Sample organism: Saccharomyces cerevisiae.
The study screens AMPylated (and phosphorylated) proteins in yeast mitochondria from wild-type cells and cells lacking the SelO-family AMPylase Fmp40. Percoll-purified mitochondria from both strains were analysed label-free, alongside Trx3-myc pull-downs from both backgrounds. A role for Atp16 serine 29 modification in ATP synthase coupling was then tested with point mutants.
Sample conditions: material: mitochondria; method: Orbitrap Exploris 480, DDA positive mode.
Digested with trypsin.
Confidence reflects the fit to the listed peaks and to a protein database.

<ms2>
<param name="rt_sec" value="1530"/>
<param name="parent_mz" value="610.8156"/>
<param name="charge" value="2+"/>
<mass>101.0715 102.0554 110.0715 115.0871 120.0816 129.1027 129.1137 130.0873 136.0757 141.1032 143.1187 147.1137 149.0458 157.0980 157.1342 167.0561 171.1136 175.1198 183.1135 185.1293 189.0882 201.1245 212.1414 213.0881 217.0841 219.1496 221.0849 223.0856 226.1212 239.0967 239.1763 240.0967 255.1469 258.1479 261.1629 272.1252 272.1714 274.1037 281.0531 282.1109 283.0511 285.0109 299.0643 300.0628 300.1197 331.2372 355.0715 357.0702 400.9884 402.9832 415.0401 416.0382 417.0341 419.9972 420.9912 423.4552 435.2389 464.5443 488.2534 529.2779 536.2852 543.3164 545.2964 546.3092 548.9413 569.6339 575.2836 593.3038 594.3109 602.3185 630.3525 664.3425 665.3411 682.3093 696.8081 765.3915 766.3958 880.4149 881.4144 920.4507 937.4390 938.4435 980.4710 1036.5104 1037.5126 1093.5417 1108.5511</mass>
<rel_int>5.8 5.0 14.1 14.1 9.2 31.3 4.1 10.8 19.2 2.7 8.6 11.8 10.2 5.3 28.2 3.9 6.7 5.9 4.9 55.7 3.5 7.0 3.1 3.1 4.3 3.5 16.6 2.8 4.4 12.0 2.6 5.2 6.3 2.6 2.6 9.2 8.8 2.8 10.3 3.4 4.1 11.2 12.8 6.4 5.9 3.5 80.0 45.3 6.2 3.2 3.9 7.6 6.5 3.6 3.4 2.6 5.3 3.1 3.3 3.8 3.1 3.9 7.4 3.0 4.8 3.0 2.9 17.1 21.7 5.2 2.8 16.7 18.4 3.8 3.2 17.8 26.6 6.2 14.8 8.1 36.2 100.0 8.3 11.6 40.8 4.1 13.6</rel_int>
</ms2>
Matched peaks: y(1) +R (175.1198), y(2) +P (272.1714), y(3) +Y (435.2389), y(4) +T (536.2852), y(5) +G (593.3038), y(6) +A (664.3425), y(7) +T (765.3915), y(8) +D (880.4149), y(9) +G (937.4390), y(10) +V (1036.5104), b(2) +LA (185.1293), y(2)-NH3 (255.1469), a(2) (157.1342), int. VGD (272.1252), int. GDT (274.1037), immonium R (129.1137), immonium Y (136.0757)
Match: LAVGDTAGTYPR
Confidence in the match: 99%
PTMs: none
Molecular formula: C53H85N15O18
Precursor error: -2.5 ppm
Intensity explained: 25%
Cleavages seen: 10 of 11
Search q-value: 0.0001
Protein match: Hydroxyacylglutathione hydrolase, mitochondrial (GLO4, Q12320)
Location: 260-271